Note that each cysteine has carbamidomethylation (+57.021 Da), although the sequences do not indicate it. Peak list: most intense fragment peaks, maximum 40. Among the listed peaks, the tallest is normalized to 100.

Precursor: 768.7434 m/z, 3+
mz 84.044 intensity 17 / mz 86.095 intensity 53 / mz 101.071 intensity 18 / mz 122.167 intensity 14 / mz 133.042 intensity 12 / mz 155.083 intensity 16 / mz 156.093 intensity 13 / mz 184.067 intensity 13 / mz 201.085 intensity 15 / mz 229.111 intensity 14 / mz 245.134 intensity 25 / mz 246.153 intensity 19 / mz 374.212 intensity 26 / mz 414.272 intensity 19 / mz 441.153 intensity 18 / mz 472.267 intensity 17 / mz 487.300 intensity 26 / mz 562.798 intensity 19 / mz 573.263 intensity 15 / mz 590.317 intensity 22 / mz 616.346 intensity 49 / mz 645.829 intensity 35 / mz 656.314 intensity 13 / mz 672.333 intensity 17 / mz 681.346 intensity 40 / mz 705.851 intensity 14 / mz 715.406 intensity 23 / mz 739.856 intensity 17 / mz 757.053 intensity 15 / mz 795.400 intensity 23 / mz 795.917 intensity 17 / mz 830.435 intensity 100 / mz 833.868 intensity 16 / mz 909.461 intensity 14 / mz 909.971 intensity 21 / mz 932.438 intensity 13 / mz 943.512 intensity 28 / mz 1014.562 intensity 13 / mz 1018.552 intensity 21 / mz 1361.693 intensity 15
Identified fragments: [(246.15, "y(2)"), (374.21, "y(3)"), (487.30, "y(4)"), (616.35, "y(5)"), (715.41, "y(6)"), (830.44, "y(7)"), (943.51, "y(8)"), (472.27, "y(8)++"), (1014.56, "y(9)"), (245.13, "b(2)"), (1018.55, "b(10)"), (645.83, "b(13)++"), (1361.69, "b(14)"), (681.35, "b(14)++"), (795.40, "b(16)++"), (909.46, "b(18)++"), (562.80, "y(10)-H2O++"), (84.04, "imm(E-H2O)"), (86.10, "imm(L/I)"), (101.07, "imm(Q)")]
Best candidate: IMIHQPLGGASGQAIDVEIQAR
Reliability: very likely, 90%
Modifications: none; Calculated mass: 2303.2056 Da; Error: +1.2 ppm; Bonds covered: 10 of 21; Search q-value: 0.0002; Residues whose order the peaks leave open: I1-M2, I3-A10, S11-Q13, A21-R22

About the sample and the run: Sample source (organism): Morus alba. Sample details: material: suspension culture cells; extract: total protein, phenol extraction, tryptic digest. Digested with trypsin. Note that the data were acquired on 6550 iFunnel Q-TOF LC/MS with CID fragmentation.